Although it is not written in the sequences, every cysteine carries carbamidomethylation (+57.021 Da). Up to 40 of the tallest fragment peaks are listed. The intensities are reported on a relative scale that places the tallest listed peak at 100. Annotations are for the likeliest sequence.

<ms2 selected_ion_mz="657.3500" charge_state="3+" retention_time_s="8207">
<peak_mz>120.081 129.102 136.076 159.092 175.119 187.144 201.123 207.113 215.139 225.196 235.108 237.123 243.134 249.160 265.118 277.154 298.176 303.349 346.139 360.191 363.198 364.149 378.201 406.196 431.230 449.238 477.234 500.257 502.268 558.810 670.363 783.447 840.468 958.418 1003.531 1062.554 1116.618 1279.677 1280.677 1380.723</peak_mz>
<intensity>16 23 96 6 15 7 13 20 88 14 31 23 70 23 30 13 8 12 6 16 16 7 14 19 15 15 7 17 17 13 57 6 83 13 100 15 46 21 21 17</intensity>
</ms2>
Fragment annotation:
y1 175.119
y3 363.198
y4 500.257
y6 670.363
y7 783.447
y8 840.468
y9 1003.531
y9^2 502.268
y10 1116.618
y10^2 558.810
y11 1279.677
y12 1380.723
b2 243.134
b3 406.196
b4 477.234
a2 215.139
a3 378.201
a4 449.238
internal YA-28 207.113
internal YA 235.108
internal TY-28 237.123
internal YI-28 249.160
internal TY 265.118
internal YI 277.154
internal EYA-18 346.139
internal EYA 364.149
immonium Y 136.076
y11 iso1 1280.677
Best hit: IEYALTYIYGIGLHTSR
Conf.: 99%
Modified residues: none; Formula: C92H140N22O26; Theoretical neutral mass: 1969.0309 Da; Mass error: -1.4 ppm; Bond coverage: 13 of 16; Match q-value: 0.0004; Observed mass: 1969.028 Da

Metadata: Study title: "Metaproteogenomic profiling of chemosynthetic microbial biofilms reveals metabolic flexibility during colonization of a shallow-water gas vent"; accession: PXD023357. Sample details: organism: microbial mat metagenome (Epsilon- and Gammaproteobacteria); material: filamentous microbial biofilm; setting: shallow-water marine gas vent, about 3 m depth; extract: total protein, Laemmli buffer and urea, in-gel trypsin digest; method: label-free nanoLC-MS/MS, C18, Q Exactive HF, data-dependent acquisition. Proteins were proteolysed with trypsin.